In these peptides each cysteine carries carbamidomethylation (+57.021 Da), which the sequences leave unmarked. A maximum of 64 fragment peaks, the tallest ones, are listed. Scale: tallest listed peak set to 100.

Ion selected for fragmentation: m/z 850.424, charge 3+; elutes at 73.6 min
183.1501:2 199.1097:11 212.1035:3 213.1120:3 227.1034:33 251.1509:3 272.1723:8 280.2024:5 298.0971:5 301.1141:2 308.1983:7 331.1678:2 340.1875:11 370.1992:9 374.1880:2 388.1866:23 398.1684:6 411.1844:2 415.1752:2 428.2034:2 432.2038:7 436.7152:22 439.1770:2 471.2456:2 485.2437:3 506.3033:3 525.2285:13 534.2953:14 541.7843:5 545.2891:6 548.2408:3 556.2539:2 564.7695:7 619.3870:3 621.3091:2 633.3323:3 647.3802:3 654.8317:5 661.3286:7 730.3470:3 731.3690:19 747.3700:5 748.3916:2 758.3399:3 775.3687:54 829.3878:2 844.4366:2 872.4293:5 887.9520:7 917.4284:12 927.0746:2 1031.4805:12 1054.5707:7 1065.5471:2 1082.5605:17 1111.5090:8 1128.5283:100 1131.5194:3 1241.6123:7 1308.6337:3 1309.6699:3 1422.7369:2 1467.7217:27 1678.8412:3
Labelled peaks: 199.11: int(PE-CO) | 212.10: int(NP) | 227.10: int(PE) | 251.15: b_2 | 272.17: y_2 | 298.10: int(HC) | 301.11: int(NGE) | 308.20: int(PPL) | 331.17: b_5^2 | 340.19: int(LPE) | 370.20: b_3-H2O | 388.19: b_6^2 | 398.17: int(PNGE) | 411.18: int(IHC) | 415.18: y_3-NH3 | 428.20: b_7-NH3^2 | 432.20: y_3 | 436.72: b_7^2 | 485.24: b_8^2 | 525.23: int(HCLN) | 534.30: int(PPLPE) | 541.78: b_9^2 | 545.29: y_4 | 548.24: b_4 | 556.25: y_9-NH3^2 | 564.77: y_9^2 | 621.31: y_10^2 | 633.33: a_5 | 647.38: int(PPLPEI) | 654.83: b_11^2 | 661.33: b_5 | 731.37: y_5 | 747.37: a_6 | 758.34: b_6-NH3 | 775.37: b_6 | 872.43: b_7 | 887.95: y_15^2 | 917.43: y_7 | 1031.48: y_8 | 1054.57: a_9 | 1082.56: b_9 | 1111.51: y_9-NH3 | 1128.53: y_9 | 1241.61: y_10 | 1467.72: y_12
Rank 1: HIHCLNPPLPEIPNGEWLCPR 0.85 or HLHCLNPPLPEIPNGEWLCPR 0.15
Mass alone cannot separate the I and L versions.
Modified residues: only the fixed ones
Calculated monoisotopic mass: 2548.2468 Da
Order not fixed by the main ion series: H1-I2, H3-C4, P10-E11, G15-E16, P20-R21

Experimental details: Taxon: Homo sapiens. Recorded for this sample: material: cultured colon cancer cells; method: Q Exactive LC-MS/MS. Peptide fragmentation: HCD.